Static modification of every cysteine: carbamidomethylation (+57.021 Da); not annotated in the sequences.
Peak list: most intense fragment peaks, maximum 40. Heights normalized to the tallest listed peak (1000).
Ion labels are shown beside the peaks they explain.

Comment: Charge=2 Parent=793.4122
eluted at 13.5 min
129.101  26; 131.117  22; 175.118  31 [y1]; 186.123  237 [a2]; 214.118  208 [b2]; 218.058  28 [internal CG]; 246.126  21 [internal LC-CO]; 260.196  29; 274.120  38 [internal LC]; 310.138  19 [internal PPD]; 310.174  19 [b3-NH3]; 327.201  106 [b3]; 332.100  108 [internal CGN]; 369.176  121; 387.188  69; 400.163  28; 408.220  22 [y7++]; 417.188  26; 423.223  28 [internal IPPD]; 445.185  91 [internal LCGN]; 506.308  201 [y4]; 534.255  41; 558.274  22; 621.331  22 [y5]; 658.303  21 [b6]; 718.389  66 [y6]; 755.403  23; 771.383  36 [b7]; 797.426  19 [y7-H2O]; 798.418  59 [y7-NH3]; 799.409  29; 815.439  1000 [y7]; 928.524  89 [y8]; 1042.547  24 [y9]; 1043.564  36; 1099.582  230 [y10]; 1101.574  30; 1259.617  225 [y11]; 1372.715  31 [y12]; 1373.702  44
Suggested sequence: NVLCGNIPPDLFAR (prob. 0.99)
Modified residues: only the fixed ones
Formula: C70H112N20O20S
Theoretical neutral mass: 1584.8082 Da
Mass error: +1.0 ppm
Matched intensity: 85%

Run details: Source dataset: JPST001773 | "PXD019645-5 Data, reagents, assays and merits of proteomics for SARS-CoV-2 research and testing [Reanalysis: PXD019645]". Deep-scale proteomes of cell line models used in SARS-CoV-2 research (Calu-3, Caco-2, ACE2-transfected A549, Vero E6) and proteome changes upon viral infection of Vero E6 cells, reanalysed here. The proteins had been digested by trypsin. MS/MS acquired on Orbitrap Fusion Lumos.